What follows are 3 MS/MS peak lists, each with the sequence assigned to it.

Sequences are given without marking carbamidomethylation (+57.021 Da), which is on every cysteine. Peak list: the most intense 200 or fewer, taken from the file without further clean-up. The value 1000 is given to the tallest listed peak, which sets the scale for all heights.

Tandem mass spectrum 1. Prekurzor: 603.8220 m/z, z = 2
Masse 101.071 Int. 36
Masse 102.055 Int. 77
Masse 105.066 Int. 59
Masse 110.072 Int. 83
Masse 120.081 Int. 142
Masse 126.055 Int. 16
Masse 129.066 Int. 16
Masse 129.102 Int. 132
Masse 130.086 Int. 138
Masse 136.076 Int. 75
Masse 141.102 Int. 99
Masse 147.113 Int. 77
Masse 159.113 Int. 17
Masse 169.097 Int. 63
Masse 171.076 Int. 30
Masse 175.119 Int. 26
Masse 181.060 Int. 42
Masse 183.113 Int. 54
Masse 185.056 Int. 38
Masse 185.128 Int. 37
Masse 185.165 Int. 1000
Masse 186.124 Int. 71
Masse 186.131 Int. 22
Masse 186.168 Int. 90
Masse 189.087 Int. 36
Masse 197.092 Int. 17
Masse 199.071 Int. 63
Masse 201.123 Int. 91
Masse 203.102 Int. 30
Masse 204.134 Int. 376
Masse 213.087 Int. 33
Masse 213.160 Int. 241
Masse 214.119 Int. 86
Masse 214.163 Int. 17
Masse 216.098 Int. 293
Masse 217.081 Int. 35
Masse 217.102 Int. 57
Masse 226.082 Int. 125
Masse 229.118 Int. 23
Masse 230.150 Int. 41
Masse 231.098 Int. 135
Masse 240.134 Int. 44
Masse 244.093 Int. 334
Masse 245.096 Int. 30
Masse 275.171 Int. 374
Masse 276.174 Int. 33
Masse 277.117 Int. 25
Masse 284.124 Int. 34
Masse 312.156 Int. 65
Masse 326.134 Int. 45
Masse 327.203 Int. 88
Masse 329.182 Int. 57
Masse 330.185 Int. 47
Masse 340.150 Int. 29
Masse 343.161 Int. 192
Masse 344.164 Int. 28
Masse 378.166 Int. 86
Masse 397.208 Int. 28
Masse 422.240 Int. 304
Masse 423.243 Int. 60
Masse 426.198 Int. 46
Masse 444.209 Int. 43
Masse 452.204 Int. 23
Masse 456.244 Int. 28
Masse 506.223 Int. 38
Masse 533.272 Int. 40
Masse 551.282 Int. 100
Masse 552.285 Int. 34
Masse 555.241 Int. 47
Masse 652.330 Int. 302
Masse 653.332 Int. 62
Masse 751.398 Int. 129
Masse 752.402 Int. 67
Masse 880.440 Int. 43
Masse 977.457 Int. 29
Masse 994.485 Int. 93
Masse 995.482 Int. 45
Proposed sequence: KTPEISSTTSR, 90%
Calculated mass: 1205.6252 Da
Error: +3.5 ppm
Precursor neutral mass: 1205.629 Da
Order not shown by the fragments: K1-T2, I5-S6, S7-S10
Fragment assignments: {"102.055": "immonium E", "175.119": "y1", "230.150": "b2", "327.203": "b3", "456.244": "b4", "533.272": "y5-H2O", "551.282": "y5", "552.285": "y5 M+1", "751.398": "y7", "752.402": "y7 M+1", "880.440": "y8"}

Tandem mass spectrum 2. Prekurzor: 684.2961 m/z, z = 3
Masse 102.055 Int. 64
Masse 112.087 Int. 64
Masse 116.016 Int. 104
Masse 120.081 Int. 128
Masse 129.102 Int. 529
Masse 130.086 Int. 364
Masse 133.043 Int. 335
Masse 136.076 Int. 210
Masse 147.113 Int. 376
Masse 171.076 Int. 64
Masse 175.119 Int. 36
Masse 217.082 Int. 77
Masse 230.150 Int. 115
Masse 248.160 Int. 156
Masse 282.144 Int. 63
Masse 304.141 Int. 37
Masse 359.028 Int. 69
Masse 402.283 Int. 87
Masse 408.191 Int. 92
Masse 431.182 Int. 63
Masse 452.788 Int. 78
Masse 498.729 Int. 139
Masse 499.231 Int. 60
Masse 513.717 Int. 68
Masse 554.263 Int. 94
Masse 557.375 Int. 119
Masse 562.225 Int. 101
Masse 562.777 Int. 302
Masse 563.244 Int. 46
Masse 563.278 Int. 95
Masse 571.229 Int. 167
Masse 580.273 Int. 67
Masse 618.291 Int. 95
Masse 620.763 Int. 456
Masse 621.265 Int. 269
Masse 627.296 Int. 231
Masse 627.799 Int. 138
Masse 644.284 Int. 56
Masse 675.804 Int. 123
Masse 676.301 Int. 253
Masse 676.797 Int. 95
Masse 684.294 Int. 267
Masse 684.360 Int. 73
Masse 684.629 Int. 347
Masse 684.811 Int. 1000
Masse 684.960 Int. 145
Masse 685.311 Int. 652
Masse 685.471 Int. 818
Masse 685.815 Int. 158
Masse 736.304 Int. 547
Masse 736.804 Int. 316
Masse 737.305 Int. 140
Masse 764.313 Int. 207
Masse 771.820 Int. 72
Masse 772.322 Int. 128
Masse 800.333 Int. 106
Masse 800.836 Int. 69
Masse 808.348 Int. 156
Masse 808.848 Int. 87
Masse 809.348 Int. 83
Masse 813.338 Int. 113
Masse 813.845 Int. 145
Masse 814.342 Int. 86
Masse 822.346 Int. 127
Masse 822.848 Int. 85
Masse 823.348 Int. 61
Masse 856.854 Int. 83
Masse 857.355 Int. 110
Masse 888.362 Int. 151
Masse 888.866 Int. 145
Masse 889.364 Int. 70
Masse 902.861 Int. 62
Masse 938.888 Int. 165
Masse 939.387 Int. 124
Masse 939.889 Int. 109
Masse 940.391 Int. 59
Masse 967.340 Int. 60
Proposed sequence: CNRGFEYSERGDATCTK, 90%
Calculated mass: 2049.8633 Da
Error: +1.6 ppm
From protein: Complement factor H (CFH, F7E3H8)
Precursor neutral mass: 2049.866 Da
Order not shown by the fragments: C1-R3, G4-E6, Y7-D12
Fragment assignments: {"102.055": "immonium E", "112.087": "immonium R-NH3", "120.081": "immonium F", "129.102": "y1-H2O", "130.086": "y1-NH3", "133.043": "a1", "136.076": "immonium Y", "147.113": "y1", "217.082": "int(SE)", "230.150": "y2-H2O", "248.160": "y2", "408.191": "y3", "431.182": "b3", "563.244": "y5-NH3", "580.273": "y5", "644.284": "y11^2", "684.294": "precursor^3", "684.629": "precursor^3 M+1", "684.960": "precursor^3 M+2", "736.304": "b12^2", "736.804": "b12^2 M+1", "737.305": "b12^2 M+2", "764.313": "b6", "771.820": "b13^2", "772.322": "b13^2 M+1", "813.338": "b14-H2O^2", "813.845": "b14-H2O^2 M+1", "814.342": "b14-H2O^2 M+2", "822.346": "b14^2", "822.848": "b14^2 M+1", "823.348": "b14^2 M+2"}

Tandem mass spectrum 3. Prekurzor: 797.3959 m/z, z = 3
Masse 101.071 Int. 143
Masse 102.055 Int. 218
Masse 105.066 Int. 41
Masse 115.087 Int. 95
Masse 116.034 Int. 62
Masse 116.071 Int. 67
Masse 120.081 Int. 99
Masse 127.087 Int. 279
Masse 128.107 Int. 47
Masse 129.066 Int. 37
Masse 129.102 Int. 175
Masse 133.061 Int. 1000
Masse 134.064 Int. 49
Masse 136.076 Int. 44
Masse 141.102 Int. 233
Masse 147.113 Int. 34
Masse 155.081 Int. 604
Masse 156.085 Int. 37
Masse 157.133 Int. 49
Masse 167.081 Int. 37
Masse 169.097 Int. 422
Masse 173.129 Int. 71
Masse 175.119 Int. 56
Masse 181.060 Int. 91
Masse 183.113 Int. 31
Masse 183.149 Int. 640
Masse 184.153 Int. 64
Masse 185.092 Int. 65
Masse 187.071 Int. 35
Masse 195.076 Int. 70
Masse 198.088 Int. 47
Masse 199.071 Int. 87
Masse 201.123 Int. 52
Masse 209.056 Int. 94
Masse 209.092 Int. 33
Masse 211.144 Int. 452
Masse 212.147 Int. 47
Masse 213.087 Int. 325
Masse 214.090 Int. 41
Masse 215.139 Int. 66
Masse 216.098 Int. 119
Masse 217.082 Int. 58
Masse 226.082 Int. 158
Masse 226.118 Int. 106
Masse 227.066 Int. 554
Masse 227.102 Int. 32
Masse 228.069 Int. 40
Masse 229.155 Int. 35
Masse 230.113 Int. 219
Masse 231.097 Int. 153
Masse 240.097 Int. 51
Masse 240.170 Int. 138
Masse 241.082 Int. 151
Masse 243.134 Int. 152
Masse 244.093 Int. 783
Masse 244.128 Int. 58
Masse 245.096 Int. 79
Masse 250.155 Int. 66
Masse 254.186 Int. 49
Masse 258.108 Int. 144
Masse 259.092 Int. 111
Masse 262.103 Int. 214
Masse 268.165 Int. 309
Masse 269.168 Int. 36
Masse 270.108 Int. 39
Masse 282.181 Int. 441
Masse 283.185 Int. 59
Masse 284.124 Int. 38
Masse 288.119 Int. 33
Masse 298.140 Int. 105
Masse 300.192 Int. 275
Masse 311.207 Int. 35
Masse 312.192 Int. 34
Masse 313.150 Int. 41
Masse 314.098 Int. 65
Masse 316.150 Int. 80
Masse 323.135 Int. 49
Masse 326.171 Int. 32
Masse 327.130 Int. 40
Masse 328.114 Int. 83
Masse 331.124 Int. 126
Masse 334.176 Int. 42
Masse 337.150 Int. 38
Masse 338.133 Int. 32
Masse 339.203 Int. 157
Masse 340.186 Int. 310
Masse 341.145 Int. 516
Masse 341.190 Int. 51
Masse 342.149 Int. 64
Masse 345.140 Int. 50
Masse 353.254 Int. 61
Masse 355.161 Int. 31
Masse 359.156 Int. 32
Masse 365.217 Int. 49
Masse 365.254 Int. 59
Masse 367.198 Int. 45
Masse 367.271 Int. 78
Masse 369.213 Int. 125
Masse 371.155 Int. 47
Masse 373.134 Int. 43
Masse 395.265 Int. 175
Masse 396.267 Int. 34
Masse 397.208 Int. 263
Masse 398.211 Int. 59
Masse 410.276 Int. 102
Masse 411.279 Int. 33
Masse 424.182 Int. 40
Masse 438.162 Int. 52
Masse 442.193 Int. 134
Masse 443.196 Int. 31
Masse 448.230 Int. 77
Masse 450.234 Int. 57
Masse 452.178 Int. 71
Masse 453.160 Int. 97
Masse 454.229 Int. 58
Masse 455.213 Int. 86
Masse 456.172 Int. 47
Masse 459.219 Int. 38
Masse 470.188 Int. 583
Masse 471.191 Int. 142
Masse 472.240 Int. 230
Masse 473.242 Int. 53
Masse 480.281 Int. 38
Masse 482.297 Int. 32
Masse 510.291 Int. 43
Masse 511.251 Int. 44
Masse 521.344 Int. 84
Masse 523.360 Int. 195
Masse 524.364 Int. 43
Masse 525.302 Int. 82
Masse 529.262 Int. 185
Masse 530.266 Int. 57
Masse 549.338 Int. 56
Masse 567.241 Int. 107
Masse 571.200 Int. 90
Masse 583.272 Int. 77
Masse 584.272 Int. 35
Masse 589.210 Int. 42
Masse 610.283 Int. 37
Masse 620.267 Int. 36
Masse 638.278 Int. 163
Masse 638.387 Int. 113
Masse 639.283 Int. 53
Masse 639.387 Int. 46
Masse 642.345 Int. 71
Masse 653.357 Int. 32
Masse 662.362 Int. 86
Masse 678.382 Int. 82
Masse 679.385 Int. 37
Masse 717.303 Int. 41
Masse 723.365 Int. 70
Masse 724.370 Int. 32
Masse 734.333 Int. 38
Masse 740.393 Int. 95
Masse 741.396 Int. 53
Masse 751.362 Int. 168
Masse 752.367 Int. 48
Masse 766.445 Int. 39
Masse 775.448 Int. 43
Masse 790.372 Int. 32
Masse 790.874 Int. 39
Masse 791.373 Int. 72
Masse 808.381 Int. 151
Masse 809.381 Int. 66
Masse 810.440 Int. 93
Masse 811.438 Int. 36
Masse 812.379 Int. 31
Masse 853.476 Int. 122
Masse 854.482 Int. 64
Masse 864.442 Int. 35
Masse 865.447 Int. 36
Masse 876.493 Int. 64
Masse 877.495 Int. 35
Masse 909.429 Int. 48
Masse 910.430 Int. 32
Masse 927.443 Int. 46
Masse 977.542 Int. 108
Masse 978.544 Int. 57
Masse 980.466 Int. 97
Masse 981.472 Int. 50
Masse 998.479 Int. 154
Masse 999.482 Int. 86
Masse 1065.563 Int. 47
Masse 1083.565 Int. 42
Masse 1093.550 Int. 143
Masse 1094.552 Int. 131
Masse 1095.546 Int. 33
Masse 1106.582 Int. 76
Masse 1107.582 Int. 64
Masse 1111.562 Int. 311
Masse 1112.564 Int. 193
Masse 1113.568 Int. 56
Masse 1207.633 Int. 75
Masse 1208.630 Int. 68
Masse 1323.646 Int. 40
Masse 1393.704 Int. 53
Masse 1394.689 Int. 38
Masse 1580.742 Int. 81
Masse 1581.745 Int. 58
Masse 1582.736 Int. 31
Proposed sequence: EESQDKPLALPDQEPALGPLEN, 90%
Calculated mass: 2389.1649 Da
Error: +0.4 ppm
From protein: Apolipoprotein A-IV (APOA4, F6RZ27)
Precursor neutral mass: 2389.166 Da
Order not shown by the fragments: S3-D5, P7-L8, P11-D12, Q13-E14, P15-A16, P19-L20
Fragment assignments: {"101.071": "immonium Q", "102.055": "a1", "116.034": "y1-NH3", "133.061": "y1", "134.064": "y1 M+1", "231.097": "a2", "241.082": "b2-H2O", "244.093": "y2-H2O", "245.096": "y2-H2O M+1", "259.092": "b2", "262.103": "y2", "268.165": "int(LGP)", "269.168": "int(LGP) M+1", "282.181": "int(PLA)", "283.185": "int(PLA) M+1", "298.140": "int(EPA)", "326.171": "int(LPD)", "327.130": "int(ESQ-H2O)", "328.114": "b3-H2O", "331.124": "int(SQD)", "337.150": "int(QEP-H2O)", "339.203": "int(PALG)", "340.186": "int(PLE)", "341.145": "int(PDQ)", "341.190": "int(PLE) M+1", "342.149": "int(PDQ) M+1", "345.140": "int(ESQ)", "355.161": "int(QEP)", "359.156": "b6^2", "373.134": "int(DQE)", "395.265": "int(PLAL)", "396.267": "int(PLAL) M+1", "397.208": "int(ALPD)", "398.211": "int(ALPD) M+1", "410.276": "int(KPLA)", "411.279": "int(KPLA) M+1", "454.229": "y4-H2O", "455.213": "y4-NH3", "456.172": "b4-H2O", "459.219": "int(SQDK)", "470.188": "int(PDQE)", "471.191": "int(PDQE) M+1", "472.240": "y4", "473.242": "y4 M+1", "511.251": "y5-H2O", "529.262": "y5", "530.266": "y5 M+1", "549.338": "int(PALGPL)", "567.241": "int(PDQEP)", "571.200": "b5-H2O", "589.210": "b5", "638.278": "int(PDQEPA)", "639.283": "int(PDQEPA) M+1", "642.345": "y6", "717.303": "b6", "790.874": "b14^2", "791.373": "b14^2 M+1", "810.440": "y8", "811.438": "y8 M+1", "909.429": "b8-H2O", "910.430": "b8-H2O M+1", "927.443": "b8", "980.466": "b9-H2O", "981.472": "b9-H2O M+1", "998.479": "b9", "999.482": "b9 M+1", "1083.565": "a10", "1093.550": "b10-H2O", "1094.552": "b10-H2O M+1", "1095.546": "b10-H2O M+2", "1111.562": "b10", "1112.564": "b10 M+1", "1113.568": "b10 M+2", "1323.646": "b12", "1580.742": "b14", "1581.745": "b14 M+1", "1582.736": "b14 M+2"}
Likely also present: VTDATETTITISWR, 2+, precursor 797.41. Ions: y1 175.119, b2 201.123, b3 316.150, y3 448.230, y5 662.362, y6 775.448, y7 876.493, y8 977.542, y9 1106.582, y10 1207.633

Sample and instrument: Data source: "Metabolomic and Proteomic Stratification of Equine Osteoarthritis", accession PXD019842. The specimen is from Equus caballus. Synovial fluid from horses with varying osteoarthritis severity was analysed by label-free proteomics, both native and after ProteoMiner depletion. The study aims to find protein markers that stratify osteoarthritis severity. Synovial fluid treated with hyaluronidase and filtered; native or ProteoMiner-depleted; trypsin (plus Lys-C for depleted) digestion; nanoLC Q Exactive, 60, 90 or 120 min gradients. Cleavage enzyme: trypsin. The mass spectrometer used for acquisition was Q Exactive.